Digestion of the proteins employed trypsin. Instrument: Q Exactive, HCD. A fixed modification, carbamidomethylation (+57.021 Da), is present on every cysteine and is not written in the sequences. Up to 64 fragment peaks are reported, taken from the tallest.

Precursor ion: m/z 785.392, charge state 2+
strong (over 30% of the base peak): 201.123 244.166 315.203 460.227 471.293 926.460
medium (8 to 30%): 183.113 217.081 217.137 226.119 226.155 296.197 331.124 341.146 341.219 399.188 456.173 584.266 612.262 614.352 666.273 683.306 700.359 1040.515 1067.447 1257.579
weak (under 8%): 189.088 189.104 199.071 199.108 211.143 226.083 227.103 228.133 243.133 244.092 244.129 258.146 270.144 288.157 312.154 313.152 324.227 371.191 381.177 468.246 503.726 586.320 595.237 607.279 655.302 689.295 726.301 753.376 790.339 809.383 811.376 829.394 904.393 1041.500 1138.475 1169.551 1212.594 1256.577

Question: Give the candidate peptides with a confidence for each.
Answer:
1) ISLSENPENDGVAPK (0.99)

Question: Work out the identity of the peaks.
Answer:
y9: 926.460
y2: 244.166
b2: 201.123
y3: 315.203
y5: 471.293
internal ENP: 341.146
b3-H2O: 296.197
b2-H2O: 183.113
internal PEND: 456.173
internal SEN: 331.124
internal PENDGV: 612.262
y7: 700.359
internal SE: 217.081
y2-H2O: 226.155
internal SLS-H2O: 270.144
y11: 1169.551
y12: 1256.577
y6: 586.320
internal SE-CO: 189.088
internal EN-H2O: 226.083
internal EN: 244.092
internal PE: 227.103
internal SE-H2O: 199.071
internal SLS: 288.157
internal PE-CO: 199.108
internal GVA: 228.133

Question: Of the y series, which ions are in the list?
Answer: y2, y3, y5, y6, y7, y9, y11 and y12.